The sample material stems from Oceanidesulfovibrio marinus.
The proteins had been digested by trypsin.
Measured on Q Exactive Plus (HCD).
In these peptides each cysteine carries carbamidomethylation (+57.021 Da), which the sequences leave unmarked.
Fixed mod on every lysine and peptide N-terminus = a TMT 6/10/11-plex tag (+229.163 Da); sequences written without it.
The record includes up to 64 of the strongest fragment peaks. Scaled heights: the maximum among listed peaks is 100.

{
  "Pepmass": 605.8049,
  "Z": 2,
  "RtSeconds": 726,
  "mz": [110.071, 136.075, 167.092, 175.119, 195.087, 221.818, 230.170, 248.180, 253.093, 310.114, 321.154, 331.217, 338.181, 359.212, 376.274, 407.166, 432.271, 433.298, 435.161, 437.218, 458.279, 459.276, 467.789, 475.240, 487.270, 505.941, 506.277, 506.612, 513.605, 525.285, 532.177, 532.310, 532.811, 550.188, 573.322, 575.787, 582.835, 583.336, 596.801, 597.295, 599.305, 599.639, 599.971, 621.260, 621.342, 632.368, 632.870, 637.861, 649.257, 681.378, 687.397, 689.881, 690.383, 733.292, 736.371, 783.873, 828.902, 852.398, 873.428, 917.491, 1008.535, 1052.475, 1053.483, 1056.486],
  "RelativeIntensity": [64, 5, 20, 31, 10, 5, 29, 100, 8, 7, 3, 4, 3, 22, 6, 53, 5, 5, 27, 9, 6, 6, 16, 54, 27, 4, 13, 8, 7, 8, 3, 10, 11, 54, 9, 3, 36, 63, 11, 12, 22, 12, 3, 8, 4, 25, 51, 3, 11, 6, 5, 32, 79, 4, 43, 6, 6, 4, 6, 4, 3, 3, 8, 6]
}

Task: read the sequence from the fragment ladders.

The precursor is at m/z 605.8049, its charge is 2+, and its neutral mass is 1209.595 Da.

For the y series, read from the C-terminus and start from water plus a proton (19.018):
y1 175.119: +156.101 = R
y2 338.181: +163.062 = Y
y3 475.240: +137.059 = H
y(n) 852.398: +377.158 = a gap of unknown composition
What remains between the final y ion and the whole peptide (MH+)? 358.20 = E with the terminal +229.16

The b-ion series, read from the N-terminus, with a start of 1.007 (one proton):
b1 359.212: +358.205 = E with the terminal +229.16
b2 458.279: +99.067 = V
b3 621.342: +163.063 = Y
b4 736.371: +115.029 = D
b5 873.428: +137.057 = H
(MH+ - H2O) less the final b ion: 319.16 = possibly R + Y

Matched to EVYDHYR, 1209.598 Da calc.

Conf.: 0.99
Marked peaks: 110.071 [imm(H)], 136.075 [imm(Y)], 175.119 [y1], 230.170 [tag ion], 321.154 [y2-NH3], 331.217 [a1], 338.181 [y2], 359.212 [b1], 437.218 [b5²⁺], 458.279 [b2], 475.240 [y3], 596.801 [precursor-H2O²⁺], 597.295 [precursor-NH3²⁺], 621.342 [b3], 736.371 [b4], 852.398 [y6], 873.428 [b5]